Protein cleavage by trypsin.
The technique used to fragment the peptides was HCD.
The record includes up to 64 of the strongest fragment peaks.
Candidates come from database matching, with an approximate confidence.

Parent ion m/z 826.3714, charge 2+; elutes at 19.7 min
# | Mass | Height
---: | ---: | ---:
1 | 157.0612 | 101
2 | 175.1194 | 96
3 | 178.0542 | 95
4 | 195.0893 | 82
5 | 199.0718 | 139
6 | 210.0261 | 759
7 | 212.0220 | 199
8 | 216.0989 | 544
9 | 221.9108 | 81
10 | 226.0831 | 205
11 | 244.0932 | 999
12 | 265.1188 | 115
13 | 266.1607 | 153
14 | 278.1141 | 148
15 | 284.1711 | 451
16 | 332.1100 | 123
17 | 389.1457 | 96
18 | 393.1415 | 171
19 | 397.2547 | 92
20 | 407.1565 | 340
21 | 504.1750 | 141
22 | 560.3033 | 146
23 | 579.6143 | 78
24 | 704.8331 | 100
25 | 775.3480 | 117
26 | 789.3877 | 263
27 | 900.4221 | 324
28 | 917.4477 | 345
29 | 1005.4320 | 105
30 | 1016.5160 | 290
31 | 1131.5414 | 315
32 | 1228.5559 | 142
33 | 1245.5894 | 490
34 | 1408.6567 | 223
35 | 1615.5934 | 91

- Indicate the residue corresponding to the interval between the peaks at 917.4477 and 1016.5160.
  The gap equals 99.0683 and corresponds to valine (V), which has a residue mass of 99.0684.

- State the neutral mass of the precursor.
  M = (m/z − 1.00728) × 2 = 1650.728 Da.

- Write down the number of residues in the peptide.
  A total of 13 residues.

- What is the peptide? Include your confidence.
  NEYNDVQNDYIHK
Assignment confidence: 0.99

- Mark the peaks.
  - a2, 216.0989
- b2-18, 226.0831
- b2, 244.0932
- y2-18, 266.1607
- int(YN), 278.1141
- y2, 284.1711
- b3-18, 389.1457
- int(YND), 393.1415
- y3, 397.2547
- b3, 407.1565
- b4-17, 504.1750
- y11(2+), 704.8331
- y6, 789.3877
- y7-17, 900.4221
- y7, 917.4477
- y8, 1016.5160
- y9, 1131.5414
- y10-17, 1228.5559
- y10, 1245.5894
- y11, 1408.6567

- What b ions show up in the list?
  b2 and b3.

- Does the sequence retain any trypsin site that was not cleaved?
  No site was missed.

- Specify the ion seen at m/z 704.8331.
  The peak at m/z 704.8331 comes from y11(2+), that is, the last 11 residues (YNDVQNDYIHK), charge 2+.

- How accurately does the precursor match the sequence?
  Theoretical m/z = 826.3710, thus error = +0.5 ppm.